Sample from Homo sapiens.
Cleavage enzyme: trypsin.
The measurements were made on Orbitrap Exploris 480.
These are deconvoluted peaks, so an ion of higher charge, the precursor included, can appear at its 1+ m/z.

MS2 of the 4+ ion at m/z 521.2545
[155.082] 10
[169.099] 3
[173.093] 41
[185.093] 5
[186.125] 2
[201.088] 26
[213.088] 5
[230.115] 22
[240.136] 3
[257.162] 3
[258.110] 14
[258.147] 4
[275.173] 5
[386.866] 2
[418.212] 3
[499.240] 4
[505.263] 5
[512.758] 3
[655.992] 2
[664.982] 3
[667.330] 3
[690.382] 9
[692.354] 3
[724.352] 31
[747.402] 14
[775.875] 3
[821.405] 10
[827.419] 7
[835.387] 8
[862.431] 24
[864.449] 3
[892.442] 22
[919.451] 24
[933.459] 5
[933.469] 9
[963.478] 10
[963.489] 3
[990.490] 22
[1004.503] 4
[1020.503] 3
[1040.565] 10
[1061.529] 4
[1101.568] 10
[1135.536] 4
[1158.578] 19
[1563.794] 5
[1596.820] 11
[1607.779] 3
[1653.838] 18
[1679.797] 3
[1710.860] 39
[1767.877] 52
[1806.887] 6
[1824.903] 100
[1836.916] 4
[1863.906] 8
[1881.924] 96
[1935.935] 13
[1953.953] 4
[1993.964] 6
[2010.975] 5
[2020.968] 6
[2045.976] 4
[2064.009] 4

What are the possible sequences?
1. AEGGGGGGRPGAPAAGDGK(+57.02)TEQK - fairly confident, 90%

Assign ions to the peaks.
- 155.08: internal PG
- 169.10: internal AP
- 173.09: a2
- 201.09: b2
- 230.12: a3
- 240.14: internal APA
- 257.16: y2-H2O
- 258.11: b3
- 258.15: y2-NH3
- 275.17: y2
- 386.87: y11³⁺
- 505.26: y4
- 690.38: y5
- 692.35: y14²⁺
- 747.40: y6
- 827.42: y17²⁺
- 835.39: b11-H2O
- 862.43: y7
- 919.45: y8
- 990.49: y9
- 1061.53: y10
- 1158.58: y11
- 1596.82: y16
- 1653.84: y17
- 1710.86: y18
- 1767.88: y19
- 1806.89: y20-H2O
- 1824.90: y20
- 1863.91: y21-H2O
- 1881.92: y21
- 2010.98: y22